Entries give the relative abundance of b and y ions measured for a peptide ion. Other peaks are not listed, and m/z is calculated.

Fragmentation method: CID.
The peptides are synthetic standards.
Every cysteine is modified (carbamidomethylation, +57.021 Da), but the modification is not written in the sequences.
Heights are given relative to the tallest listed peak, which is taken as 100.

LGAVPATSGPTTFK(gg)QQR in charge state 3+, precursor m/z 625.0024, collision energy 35
242.15 5 b3
341.22 6 b4
511.77 3 y7^2
766.89 100 y13^2
816.43 3 y14^2
851.95 3 y15^2
880.46 3 y16^2

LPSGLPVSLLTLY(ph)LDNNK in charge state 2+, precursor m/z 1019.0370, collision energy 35
355.20 13 b4
375.20 8 y3
468.28 33 b5
490.23 6 y4
565.33 2 b6
603.31 16 y5
664.40 17 b7
687.34 2 y11^2
736.87 2 y12^2
751.43 7 b8
785.40 15 y13^2
841.94 5 y14^2
846.34 52 y6
864.52 16 b9
870.45 4 y15^2
913.97 4 y16^2
959.42 24 y7
962.49 10 y17^2
977.60 20 b10
1060.47 52 y8
1078.65 7 b11
1173.56 35 y9
1191.73 20 b12
1286.64 12 y10
1373.67 35 y11
1434.76 8 b13
1472.74 6 y12
1547.85 5 b14
1569.79 100 y13
1662.88 6 b15
1682.88 2 y14
1739.90 4 y15
1776.92 2 b16
1826.93 3 y16
1890.96 2 b17

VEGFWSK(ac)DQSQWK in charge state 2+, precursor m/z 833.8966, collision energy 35
286.14 6 b3
333.19 21 y2
433.21 7 b4
461.25 7 y3
548.28 33 y4
617.80 16 y9^2
619.29 22 b5
676.34 22 y5
691.33 8 y10^2
706.32 5 b6
719.84 35 y11^2
760.84 6 b12^2
784.36 9 y12^2
791.37 53 y6
876.43 14 b7
961.47 35 y7
991.45 13 b8
1048.51 100 y8
1119.51 13 b9
1206.54 8 b10
1234.59 67 y9
1334.60 18 b11
1381.65 3 y10
1438.68 15 y11
1520.68 14 b12

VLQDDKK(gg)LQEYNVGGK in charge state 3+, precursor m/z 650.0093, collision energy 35
213.16 10 b2
261.16 8 y3
341.22 8 b3
360.22 3 y4
447.72 6 y8^2
456.25 3 b4
471.26 5 b7^2
474.27 7 y5
504.26 5 y9^2
527.80 16 b8^2
571.27 4 b5
591.83 21 b9^2
625.33 7 y10^2
637.33 28 y6
689.38 10 y11^2
699.37 3 b6
737.88 7 b11^2
746.89 23 y12^2
766.37 39 y7
794.90 6 b12^2
804.40 97 y13^2
844.44 7 b13^2
868.43 100 y14^2
872.95 3 b14^2
894.43 28 y8
901.46 4 b15^2
924.98 19 y15^2
941.51 3 b7
1007.52 3 y9
1054.59 4 b8

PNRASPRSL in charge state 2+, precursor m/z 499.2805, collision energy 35
212.10 14 b2
219.13 10 y2
220.12 1 b4^2
236.65 10 y4^2
312.17 3 b6^2
368.20 39 b3
375.24 2 y3
390.22 100 b7^2
393.73 36 y7^2
433.73 98 b8^2
439.24 13 b4
450.75 19 y8^2
472.29 33 y4
526.27 38 b5
559.32 32 y5
623.33 3 b6
630.36 80 y6
786.46 3 y7
866.46 2 b8

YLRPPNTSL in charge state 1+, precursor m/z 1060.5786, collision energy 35
433.26 39 b3
434.22 1 y4
531.28 10 y5
628.33 100 y6
741.40 7 b6
784.43 6 y7
842.45 2 b7
897.52 2 y8
929.48 17 b8

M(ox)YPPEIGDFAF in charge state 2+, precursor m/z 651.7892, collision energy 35
237.12 7 y2
311.11 7 b2
384.19 7 y3
408.16 4 b3
499.22 4 y4
505.21 13 b4
556.24 33 y5
634.25 100 b5
669.32 40 y6
747.34 40 b6
798.37 2 y7
804.36 13 b7
895.42 11 y8
919.39 18 b8
992.47 9 y9
1066.45 22 b9
1137.49 51 b10

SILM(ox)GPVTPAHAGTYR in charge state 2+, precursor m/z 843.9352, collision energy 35
314.21 5 b3
338.18 2 y2
439.23 3 y3
461.24 7 b4
487.25 3 y9^2
496.25 13 y4
518.26 3 b5
567.29 20 y5
585.31 12 y11^2
613.82 17 y12^2
615.32 7 b6
687.34 37 y13^2
704.35 15 y6
714.39 5 b7
743.88 75 y14^2
775.38 3 y7
800.42 3 y15^2
815.43 13 b8
872.44 100 y8
973.48 42 y9
983.52 2 b10
1072.55 3 y10
1120.58 10 b11
1169.61 37 y11
1191.62 8 b12
1226.63 45 y12
1373.66 5 y13
1512.75 3 b15

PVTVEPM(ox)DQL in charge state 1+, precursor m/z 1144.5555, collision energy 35
526.29 6 b5
619.28 100 y5
623.34 1 b6
748.32 10 y6
770.38 4 b7
847.39 4 y7
885.40 30 b8
948.43 9 y8
1013.46 23 b9

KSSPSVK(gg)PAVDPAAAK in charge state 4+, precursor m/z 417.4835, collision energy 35
147.11 3 y1
200.61 2 b4^2
216.13 2 b2
218.15 2 y2
229.14 78 y5^2
244.13 12 b5^2
276.82 2 b7^3
286.66 39 y6^2
289.19 11 y3
293.66 5 b6^2
303.17 11 b3
309.17 3 b8^3
332.85 3 b9^3
336.19 9 y7^2
360.22 39 y4
361.20 6 y10^3
365.88 19 b10^3
371.71 5 y8^2
394.23 5 y11^3
400.22 22 b4
404.22 53 b11^3
420.23 1 y9^2
436.57 11 b12^3
455.59 3 y13^3
457.28 100 y5
460.25 4 b13^3
463.26 3 b8^2
483.93 5 b14^3
487.25 15 b5
498.78 44 b9^2
507.61 5 b15^3
541.30 38 y10^2
548.31 33 b10^2
572.30 39 y6
586.32 49 b6
590.84 13 y11^2
605.82 52 b11^2
634.35 3 y12^2
654.35 2 b12^2
671.37 6 y7
725.39 1 b14^2
742.41 2 y8
828.46 1 b7